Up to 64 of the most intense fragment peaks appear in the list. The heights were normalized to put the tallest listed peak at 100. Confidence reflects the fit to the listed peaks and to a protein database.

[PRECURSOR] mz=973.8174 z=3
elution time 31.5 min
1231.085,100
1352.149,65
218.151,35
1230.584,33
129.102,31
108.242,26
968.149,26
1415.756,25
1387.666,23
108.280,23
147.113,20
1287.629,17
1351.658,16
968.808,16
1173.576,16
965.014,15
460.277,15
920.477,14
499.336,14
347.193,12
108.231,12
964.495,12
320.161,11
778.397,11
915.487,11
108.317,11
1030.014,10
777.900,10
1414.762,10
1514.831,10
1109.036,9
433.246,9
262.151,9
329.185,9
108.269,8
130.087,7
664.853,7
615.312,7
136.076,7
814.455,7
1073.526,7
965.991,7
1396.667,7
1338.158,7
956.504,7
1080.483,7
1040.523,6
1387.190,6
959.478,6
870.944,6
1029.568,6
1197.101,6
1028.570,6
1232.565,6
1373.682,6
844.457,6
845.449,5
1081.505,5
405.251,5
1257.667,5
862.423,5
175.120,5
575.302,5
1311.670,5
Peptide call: GSSGSTRPLRTEVPEWVSMSAEDIEAK (90%)
Modifications: none | Monoisotopic mass: 2918.4080 Da | Intensity explained: 33% | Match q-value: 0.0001 | Organism: Methanococcus maripaludis | Stretches of unproven order: G1-E12, P14-E15, S18-M19, S20-E22
Fragment assignments:
ion	m/z
y1	147.11
y2	218.15
y3	347.19
y4	460.28
y5	575.30
y8	862.42
y10	1080.48
b12++	615.31
b13++	664.85
b15++	777.90
b16++	870.94
b17++	920.48
b23++	1230.58
b25++	1351.66
y1-H2O	129.10
y1-NH3	130.09
y3-H2O	329.19
y18-H2O++	1030.01
b13-NH3	1311.67
precursor-NH3+++	968.15
b15++ isotope	778.40

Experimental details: Species listed for the study: Nitratidesulfovibrio vulgaris str. Hildenborough and Methanococcus maripaludis S2. Sample details: treatment: monoculture; material: whole cells; medium: CCMA medium, anaerobic, 37 °C; time: stationary phase. The digestion used trypsin. Data were collected with HCD fragmentation on Orbitrap Exploris 480.